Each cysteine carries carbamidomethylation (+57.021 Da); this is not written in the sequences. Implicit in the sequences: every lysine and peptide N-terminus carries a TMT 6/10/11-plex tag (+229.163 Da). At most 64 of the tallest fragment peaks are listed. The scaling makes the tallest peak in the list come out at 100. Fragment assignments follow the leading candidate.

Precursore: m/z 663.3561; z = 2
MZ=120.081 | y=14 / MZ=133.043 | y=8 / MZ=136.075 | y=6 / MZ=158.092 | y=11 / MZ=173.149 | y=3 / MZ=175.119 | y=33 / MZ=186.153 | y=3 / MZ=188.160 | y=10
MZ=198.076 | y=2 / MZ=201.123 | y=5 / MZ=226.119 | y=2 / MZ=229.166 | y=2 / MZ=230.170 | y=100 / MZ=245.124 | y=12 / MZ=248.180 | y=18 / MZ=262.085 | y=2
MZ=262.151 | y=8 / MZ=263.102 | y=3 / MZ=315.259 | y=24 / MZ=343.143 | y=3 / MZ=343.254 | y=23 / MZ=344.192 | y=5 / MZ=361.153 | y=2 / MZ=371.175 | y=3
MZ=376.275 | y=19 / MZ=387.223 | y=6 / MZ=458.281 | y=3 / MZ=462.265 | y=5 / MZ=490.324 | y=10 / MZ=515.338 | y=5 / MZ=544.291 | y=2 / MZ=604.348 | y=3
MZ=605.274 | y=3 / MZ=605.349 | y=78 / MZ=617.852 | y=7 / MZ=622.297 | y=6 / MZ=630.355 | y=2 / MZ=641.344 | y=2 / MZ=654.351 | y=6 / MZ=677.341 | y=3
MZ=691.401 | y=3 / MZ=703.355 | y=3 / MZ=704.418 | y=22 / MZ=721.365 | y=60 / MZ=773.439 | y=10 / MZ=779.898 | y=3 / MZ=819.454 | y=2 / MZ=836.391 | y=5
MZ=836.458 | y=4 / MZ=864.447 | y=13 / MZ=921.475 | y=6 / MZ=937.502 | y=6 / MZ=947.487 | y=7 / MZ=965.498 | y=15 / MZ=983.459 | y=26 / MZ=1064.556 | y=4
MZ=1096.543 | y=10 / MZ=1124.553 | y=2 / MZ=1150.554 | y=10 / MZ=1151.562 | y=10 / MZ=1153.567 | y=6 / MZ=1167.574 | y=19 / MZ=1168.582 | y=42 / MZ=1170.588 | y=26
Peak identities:
  175.119 y1 +R
  262.151 y2 +S
  462.265 y4 +TV
  622.297 y5 +C
  721.365 y6 +V
  836.391 y7 +D
  983.459 y8 +F
  343.254 b1 +L
  490.324 b2 +F
  605.349 b3 +D
  704.418 b4 +V
  864.447 b5 +C
  965.498 b6 +T
  1064.556 b7 +V
  158.092 y1-NH3
  245.124 y2-NH3
  344.192 y3-NH3
  605.274 y5-NH3
  703.355 y6-H2O
  947.487 b6-H2O
  315.259 a1
  836.458 a5
  937.502 a6
  654.351 prec-H2O 2+
  201.123 internal TV
  262.085 internal CT
  263.102 internal FD
  343.143 internal VCT-H2O
  361.153 internal VCT
  120.081 imm F
  133.043 imm C(cam)
  230.170 tag ion
Interpretation: LFDVCTVSR (secure, 99%)
PTMs: only the fixed ones
Chemical formula: C55[13C]4H97N14[15N]O17S
Monoisotopic mass: 1324.7012 Da
Precursor error: -2.7 ppm
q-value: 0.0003
Protein's organism: Homo sapiens
Neutral mass: 1324.698 Da

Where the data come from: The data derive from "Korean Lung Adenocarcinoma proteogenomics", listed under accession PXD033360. The sample was sourced from Homo sapiens. Sample details: material: lung tissue; clinical group: never-smoker lung adenocarcinoma without EGFR or ALK alteration; extract: tryptic peptides, high-pH reversed-phase fraction, global proteome; fraction: 14. Enzyme: trypsin. Mass spectrometer Q Exactive, fragmentation HCD.